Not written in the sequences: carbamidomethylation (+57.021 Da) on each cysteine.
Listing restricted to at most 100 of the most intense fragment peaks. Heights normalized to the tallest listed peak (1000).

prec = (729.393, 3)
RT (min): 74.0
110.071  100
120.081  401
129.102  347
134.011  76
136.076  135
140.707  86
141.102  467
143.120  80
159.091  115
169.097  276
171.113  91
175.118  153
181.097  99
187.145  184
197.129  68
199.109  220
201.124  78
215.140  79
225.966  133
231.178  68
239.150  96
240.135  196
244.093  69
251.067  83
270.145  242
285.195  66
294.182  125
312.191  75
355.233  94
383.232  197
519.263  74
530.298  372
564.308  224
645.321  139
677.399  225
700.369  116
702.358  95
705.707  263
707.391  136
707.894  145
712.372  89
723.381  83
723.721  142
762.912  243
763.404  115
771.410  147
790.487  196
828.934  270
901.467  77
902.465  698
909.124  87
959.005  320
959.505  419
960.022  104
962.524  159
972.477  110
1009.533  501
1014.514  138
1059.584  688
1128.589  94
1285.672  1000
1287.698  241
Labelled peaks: imm. F (120.081); a2+ (141.102); b2+ (169.097); PT-CO internal (171.113); y1+ (175.118); PT-H2O internal (181.097); TL-CO internal (187.145); TL-H2O internal (197.129); PT internal (199.109); TL internal (215.140); DQ internal (244.093); b3+ (270.145); PTL-H2O internal (294.182); PTL internal (312.191); a4+ (355.233); b4+ (383.232); b5+ (530.298); y4+ (564.308); b6+ (645.321); y5+ (677.399); y18+++ (705.707); y12++ (707.391); y12++ M+1 (707.894); precursor-H2O+++ (723.381); precursor-NH3+++ (723.721); y13-NH3++ (762.912); y13++ (771.410); y6+ (790.487); y14++ (828.934); b8+ (901.467); y15++ (902.465); y16++ (959.005); y16++ M+1 (959.505); y8+ (962.524); y17++ (1009.533); y9+ (1059.584); y11+ (1285.672)
Proposed sequence: APTLFDQKPEPGDLIEIFR
Confidence in the match: 90%
Modified residues: none | Formula: C101H156N24O30 | Intensity explained: 76% | Neutral mass: 2185.157 Da | Stretches of unproven order: P9-E10, G12-D13, E16-F18

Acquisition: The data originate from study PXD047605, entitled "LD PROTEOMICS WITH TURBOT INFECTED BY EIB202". This one is from Scophthalmus maximus. Sample conditions: material: liver lipid droplets; time: 48 hours post-injection; treatment: PBS injection (control). Digestion enzyme: trypsin. Data were collected with HCD fragmentation on Q Exactive HF.